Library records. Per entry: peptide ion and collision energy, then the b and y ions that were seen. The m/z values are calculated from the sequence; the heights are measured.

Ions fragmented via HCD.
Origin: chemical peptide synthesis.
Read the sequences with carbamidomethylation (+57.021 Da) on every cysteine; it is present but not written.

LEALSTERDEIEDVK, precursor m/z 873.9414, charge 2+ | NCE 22
147.113	23	y1
243.134	7	b2
246.181	100	y2
314.171	11	b3
361.208	20	y3
490.251	12	y4
603.335	12	y5
732.377	11	y6
751.354	38	b13 2+
752.878	39	y13 2+
800.889	12	b14 2+
1003.505	7	y8
1015.505	11	b9
1144.548	8	b10
1257.632	10	b11
1386.675	15	b12
1501.702	93	b13
1600.770	17	b14

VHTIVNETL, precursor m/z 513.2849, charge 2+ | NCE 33
132.102	100	y1
233.150	44	y2
237.135	38	b2
338.182	38	b3
451.266	29	b4
550.335	43	b5
664.378	60	b6
793.420	66	b7
894.468	17	b8

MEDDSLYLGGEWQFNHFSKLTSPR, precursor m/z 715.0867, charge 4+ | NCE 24
175.119	3	y1
261.090	52	b2
272.172	3	y2
359.204	2	y3
376.117	9	b3
460.251	2	y4
491.144	8	b4
549.951	9	y13 3+
573.336	6	y5
578.176	5	b5
592.965	3	y14 3+
593.820	3	y10 2+
611.973	7	y15 3+
630.980	29	y16 3+
667.354	21	y11 2+
668.674	34	y17 3+
691.260	15	b6
723.029	32	y18 3+
731.383	17	y12 2+
760.724	9	y19 3+
789.734	11	y20 3+
824.423	29	y13 2+
828.077	7	y21 3+
854.324	21	b7
866.419	56	y22 3+
888.944	4	y14 2+
909.433	25	y23 3+
917.455	24	y15 2+
945.966	100	y16 2+
1002.508	37	y17 2+
1084.040	22	y18 2+
1140.582	3	y19 2+

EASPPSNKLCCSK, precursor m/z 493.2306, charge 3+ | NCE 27
147.113	6	y1
201.087	17	b2
394.175	3	y3
398.196	16	y6 2+
455.218	5	y7 2+
498.734	13	y8 2+
547.260	100	y9 2+
554.206	7	y4
595.786	75	y10 2+
639.302	35	y11 2+
667.290	4	y5
1093.513	5	y9

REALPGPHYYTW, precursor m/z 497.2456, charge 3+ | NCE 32
205.097	25	y1
306.145	5	y2
357.188	17	b3
361.203	6	b7 2+
429.733	100	b8 2+
470.272	39	b4
511.264	39	b9 2+
592.796	18	b10 2+
624.346	47	b6
721.399	10	b7
858.458	10	b8

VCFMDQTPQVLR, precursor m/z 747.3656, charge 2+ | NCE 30
175.119	29	y1
260.106	79	b2
288.203	15	y2
387.271	8	y3
407.175	39	b3
515.330	2	y4
538.215	3	b4
612.383	93	y5
653.242	6	b5
697.831	5	y11 2+
713.430	40	y6
781.301	1	b6
841.489	43	y7
882.348	4	b7
956.516	77	y8
1087.556	69	y9
1234.625	100	y10
1394.656	2	y11

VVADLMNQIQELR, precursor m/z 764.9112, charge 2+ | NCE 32
175.119	31	y1
199.144	83	b2
270.181	12	b3
288.203	40	y2
385.208	29	b4
417.246	18	y3
498.292	9	b5
545.304	42	y4
658.388	41	y5
786.447	28	y6
871.434	5	b8
900.490	87	y7
1031.530	100	y8
1144.614	43	y9
1259.641	37	y10
1330.678	100	y11